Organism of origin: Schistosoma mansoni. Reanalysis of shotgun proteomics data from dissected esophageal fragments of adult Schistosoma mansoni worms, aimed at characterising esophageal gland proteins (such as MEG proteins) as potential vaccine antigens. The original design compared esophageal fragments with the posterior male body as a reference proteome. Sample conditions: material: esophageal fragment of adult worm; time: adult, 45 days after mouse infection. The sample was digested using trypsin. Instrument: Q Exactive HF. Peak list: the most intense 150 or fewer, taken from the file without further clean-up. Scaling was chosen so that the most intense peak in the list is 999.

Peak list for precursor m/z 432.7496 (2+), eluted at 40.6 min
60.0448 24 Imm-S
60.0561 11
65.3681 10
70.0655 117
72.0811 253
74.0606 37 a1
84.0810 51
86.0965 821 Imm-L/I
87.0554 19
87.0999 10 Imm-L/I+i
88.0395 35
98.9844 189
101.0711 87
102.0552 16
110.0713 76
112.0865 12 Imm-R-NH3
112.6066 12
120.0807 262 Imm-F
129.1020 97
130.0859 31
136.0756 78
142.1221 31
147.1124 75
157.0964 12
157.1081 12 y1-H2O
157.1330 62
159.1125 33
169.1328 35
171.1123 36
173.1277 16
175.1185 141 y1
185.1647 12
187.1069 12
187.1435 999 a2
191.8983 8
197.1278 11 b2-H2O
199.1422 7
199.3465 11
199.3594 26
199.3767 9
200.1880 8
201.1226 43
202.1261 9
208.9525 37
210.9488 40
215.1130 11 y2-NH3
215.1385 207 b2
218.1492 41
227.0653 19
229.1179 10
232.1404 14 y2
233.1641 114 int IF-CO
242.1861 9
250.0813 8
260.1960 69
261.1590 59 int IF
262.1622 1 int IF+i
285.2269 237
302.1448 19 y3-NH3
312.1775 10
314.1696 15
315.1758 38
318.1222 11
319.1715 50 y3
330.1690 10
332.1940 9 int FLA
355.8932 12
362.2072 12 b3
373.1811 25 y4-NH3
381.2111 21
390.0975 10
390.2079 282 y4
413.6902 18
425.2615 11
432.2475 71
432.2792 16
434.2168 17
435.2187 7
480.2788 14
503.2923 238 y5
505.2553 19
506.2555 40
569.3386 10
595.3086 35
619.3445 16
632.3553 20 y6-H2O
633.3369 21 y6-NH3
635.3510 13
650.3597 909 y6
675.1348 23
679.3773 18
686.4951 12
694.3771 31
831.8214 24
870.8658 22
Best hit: TIFLASGR 99%
Modified residues: none
Elemental formula: C39H65N11O11
Precursor mass error: -2.1 ppm
Share of listed intensity explained: 63%
Protein match: Disulfide oxidoreductase, putative (A0A3Q0KMX7)
Precursor neutral mass: 863.485 Da